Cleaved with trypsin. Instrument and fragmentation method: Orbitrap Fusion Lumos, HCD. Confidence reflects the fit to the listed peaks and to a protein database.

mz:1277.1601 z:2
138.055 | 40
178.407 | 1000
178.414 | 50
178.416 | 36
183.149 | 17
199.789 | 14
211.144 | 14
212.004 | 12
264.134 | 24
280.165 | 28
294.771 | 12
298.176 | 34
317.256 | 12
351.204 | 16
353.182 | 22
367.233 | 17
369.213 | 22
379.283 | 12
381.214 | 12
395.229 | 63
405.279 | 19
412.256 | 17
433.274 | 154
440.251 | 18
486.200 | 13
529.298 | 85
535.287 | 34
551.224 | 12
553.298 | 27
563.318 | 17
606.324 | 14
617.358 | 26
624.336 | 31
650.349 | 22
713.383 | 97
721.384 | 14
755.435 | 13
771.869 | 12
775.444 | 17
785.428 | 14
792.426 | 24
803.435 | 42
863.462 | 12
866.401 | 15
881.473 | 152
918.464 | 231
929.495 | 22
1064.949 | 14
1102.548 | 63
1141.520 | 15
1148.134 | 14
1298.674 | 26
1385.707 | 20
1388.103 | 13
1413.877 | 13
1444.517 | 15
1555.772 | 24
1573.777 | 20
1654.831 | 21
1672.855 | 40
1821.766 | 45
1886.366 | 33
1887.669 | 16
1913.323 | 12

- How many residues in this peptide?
  Length: 23 residues.

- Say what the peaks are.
  529.30: y6; 713.38: y8 +PS; 881.47: y10 +PA; 433.27: b1 +(tmtpro)-Q; 617.36: b3 +PS; 803.44: b4 +W; 918.46: b5 +D; 1102.55: b7 +PS; 1298.67: b9 +PV; 1385.71: b10 +S; 1573.78: b12 +ST; 1672.86: b13 +V; 863.46: y10-H2O; 785.43: b4-H2O; 1555.77: b12-H2O; 1654.83: b13-H2O; 405.28: a1; 775.44: a4; 280.17: int. TVP-H2O; 298.18: int. TVP; 353.18: int. PAPS; 369.21: int. TVPA; 381.21: int. PSPV; 395.23: int. PSPL; 440.25: int. PLSAA; 486.20: int. PSWD; 553.30: int. PSPLSA; 563.32: int. PAPSPL

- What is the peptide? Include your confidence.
  (tmtpro)-QPSWDPSPVSSTVPAPSPLSAAA
ID confidence: very strong, 99%

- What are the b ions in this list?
  b1, b3, b4, b5, b7, b9, b10, b12 and b13.